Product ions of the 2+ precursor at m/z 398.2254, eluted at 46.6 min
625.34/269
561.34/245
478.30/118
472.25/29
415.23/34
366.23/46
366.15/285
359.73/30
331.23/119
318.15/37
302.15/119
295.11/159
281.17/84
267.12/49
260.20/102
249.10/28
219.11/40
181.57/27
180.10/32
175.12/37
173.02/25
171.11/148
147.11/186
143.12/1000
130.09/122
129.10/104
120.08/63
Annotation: {"imm F": 120.08, "y1-H2O": 129.10, "y1-NH3": 130.09, "a2": 143.12, "y1": 147.11, "b2": 171.11, "internal-FA": 219.11, "y2": 260.20, "internal-M(+15.99)F-CO": 267.12, "internal-M(+15.99)F": 295.11, "b3": 318.15, "y3": 331.23, "internal-M(+15.99)FA": 366.15, "p-CH4SO(2+)": 366.23, "b5-CH4SO": 472.25, "y4": 478.30, "y5-CH4SO": 561.34, "y5": 625.34}
Leading candidate: GIM(+15.99)FAIK
Probability: 0.98
Formula: C37H62N8O9S; Error: +0.3 ppm; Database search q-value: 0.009; Precursor neutral mass: 794.436 Da; Order taken from the database: G1-I2

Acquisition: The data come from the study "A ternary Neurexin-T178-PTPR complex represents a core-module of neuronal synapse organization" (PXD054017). Organisms in this study: Mus musculus and Rattus norvegicus. Protease: trypsin.